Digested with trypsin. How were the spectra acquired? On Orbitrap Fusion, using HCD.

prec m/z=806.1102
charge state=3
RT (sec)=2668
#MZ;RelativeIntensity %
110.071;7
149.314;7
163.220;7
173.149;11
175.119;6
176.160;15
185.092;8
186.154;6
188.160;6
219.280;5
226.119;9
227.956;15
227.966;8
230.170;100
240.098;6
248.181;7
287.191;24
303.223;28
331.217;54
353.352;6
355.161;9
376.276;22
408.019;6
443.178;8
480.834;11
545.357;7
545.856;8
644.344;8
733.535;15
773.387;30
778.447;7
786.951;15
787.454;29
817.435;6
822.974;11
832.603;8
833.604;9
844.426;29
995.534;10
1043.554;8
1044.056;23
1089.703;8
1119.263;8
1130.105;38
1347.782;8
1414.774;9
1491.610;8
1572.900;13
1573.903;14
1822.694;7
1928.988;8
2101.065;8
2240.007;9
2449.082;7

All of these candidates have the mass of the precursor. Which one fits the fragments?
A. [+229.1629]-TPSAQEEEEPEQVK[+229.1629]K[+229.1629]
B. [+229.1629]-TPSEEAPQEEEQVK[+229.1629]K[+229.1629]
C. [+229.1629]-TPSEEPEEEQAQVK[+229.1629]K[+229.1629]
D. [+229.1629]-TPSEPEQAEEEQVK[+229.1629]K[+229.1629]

Which one? B, [+229.1629]-TPSEEAPQEEEQVK[+229.1629]K[+229.1629]. Counting the matched b and y ions gives 10 for A, 14 for B, 8 for C and 10 for D.

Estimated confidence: 0.99
Explained peaks: 230.170 is tag ion, 303.223 is a1, 331.217 is b1, 355.161 is int PQE, 376.276 is y1, 443.178 is int PSEE, 480.834 is y4^2+, 545.357 is y5^2+, 545.856 is y5^2+ isotope, 644.344 is b4, 733.535 is y2, 773.387 is b5, 778.447 is y9-NH3^2+, 786.951 is y9^2+, 787.454 is y9^2+ isotope, 832.603 is y3, 844.426 is b6, 1043.554 is y14^2+, 1089.703 is y5, 1347.782 is y7, 1572.900 is y9, 1573.903 is y9 isotope